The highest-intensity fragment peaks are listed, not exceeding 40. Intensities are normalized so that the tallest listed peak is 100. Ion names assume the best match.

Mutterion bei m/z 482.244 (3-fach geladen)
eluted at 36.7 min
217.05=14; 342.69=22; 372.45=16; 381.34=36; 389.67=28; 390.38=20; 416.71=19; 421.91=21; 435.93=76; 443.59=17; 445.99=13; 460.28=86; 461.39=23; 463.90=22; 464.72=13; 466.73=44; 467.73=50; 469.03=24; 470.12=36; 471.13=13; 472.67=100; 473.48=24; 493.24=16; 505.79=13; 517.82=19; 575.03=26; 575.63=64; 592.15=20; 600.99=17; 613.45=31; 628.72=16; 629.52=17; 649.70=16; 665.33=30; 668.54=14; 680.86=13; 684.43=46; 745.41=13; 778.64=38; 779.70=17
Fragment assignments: 649.70 -> b11++, 463.90 -> b7-H2O++ or y9-H2O++, 472.67 -> y9++ or b7++
Assignment: WWKLSENGAPEK [0.40] or KQEVQAWDGEVR [0.15]
More than one peptide fits the precursor and some of the fragments.
Precursor neutral mass: 1443.710 Da

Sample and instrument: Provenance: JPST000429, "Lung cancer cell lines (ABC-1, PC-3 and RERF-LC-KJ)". Sample source (organism): Homo sapiens. Experimental condition: strain: PC-3; material: cells; health: lung adenocarcinoma. The protease used was trypsin. The instrument was LTQ Orbitrap, and the fragmentation method was CID. Low-resolution MS/MS; allow 0.5 m/z on fragment masses.